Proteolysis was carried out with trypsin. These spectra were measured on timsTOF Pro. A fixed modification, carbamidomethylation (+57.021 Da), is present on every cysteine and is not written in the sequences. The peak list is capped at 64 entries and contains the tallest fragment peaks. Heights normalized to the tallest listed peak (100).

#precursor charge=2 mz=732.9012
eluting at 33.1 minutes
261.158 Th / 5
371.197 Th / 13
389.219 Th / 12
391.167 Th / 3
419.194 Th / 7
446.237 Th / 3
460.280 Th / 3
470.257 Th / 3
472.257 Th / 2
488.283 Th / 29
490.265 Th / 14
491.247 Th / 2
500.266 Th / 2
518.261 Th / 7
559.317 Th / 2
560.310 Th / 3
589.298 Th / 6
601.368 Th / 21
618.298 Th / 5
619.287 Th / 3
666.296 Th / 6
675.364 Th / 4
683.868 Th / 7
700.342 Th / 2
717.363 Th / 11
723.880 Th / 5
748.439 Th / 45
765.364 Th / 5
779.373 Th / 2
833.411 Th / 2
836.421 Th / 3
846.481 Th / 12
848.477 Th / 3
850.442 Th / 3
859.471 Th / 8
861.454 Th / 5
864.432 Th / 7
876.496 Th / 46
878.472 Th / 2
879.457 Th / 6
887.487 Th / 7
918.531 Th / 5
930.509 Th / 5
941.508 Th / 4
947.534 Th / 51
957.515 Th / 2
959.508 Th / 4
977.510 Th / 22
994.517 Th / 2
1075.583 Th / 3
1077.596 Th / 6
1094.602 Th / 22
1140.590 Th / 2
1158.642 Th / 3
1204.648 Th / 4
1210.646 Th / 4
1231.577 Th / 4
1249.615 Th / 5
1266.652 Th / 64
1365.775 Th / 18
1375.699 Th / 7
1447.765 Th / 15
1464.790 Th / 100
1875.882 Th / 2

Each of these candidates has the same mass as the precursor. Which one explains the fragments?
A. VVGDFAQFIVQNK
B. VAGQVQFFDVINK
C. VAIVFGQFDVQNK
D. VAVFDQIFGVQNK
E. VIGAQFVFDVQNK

Option A, VVGDFAQFIVQNK. b and y ion matches: 16 for A, 2 for B, 5 for C, 5 for D and 5 for E.

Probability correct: 0.99
Identified fragments:
y2	261.16
y3	389.22
y4	488.28
y5	601.37
y6	748.44
y7	876.50
y8	947.53
y9	1094.60
y11	1266.65
b4	371.20
b5	518.26
b6	589.30
b7	717.36
b8	864.43
b9	977.51
b11	1204.65
y7-NH3	859.47
y8-NH3	930.51
y11-NH3	1249.62
b7-NH3	700.34
b9-H2O	959.51
a5	490.27
prec-H2O(2+)	723.88
prec	1464.79
int(VGDF)	419.19